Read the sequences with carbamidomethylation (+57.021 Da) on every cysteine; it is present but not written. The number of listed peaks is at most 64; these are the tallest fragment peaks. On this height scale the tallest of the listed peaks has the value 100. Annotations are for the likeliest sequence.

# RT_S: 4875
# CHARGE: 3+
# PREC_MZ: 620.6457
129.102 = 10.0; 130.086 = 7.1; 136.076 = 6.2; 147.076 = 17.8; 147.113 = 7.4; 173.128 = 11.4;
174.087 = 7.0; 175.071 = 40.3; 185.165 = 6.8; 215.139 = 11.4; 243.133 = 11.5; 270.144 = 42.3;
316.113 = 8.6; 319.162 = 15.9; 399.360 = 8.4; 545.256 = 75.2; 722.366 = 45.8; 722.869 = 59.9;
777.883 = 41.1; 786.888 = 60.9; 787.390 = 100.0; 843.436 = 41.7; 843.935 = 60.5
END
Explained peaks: 147.113 (y1 +K), 319.162 (y3 +GD), 545.256 (y5 +PE), 722.366 (y13 2+), 786.888 (y14 2+ +E), 843.436 (y15 2+ +I), 175.071 (b2 +SS), 129.102 (y1-H2O), 130.086 (y1-NH3), 777.883 (y14-H2O 2+), 270.144 (b3-H2O), 147.076 (a2), 215.139 (int(IE-CO)), 243.133 (int(IE)), 316.113 (int(EGE)), 722.869 (y13 2+ isotope), 787.390 (y14 2+ isotope), 843.935 (y15 2+ isotope)
Peptide call: SSIEGEEVKDKIPEGDK
Confidence: fairly high
Elemental formula: C78H130N20O32 | Calculated monoisotopic mass: 1858.9160 Da | Share of listed intensity explained: 94% | Bond coverage: 6 of 16 | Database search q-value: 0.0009 | From protein: Heat shock protein 70 (hsp70, B8C635)

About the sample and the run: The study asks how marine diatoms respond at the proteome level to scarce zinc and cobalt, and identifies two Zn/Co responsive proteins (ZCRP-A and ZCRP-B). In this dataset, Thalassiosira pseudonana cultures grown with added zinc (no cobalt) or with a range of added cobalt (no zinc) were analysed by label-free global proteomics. Experimental condition: organism: Thalassiosira pseudonana; strain: CCMP1335; material: whole cells; treatment: zinc added (no cobalt); time: log phase; medium: EDTA-buffered trace metal seawater medium. The digesting enzyme was trypsin. Run on Q Exactive.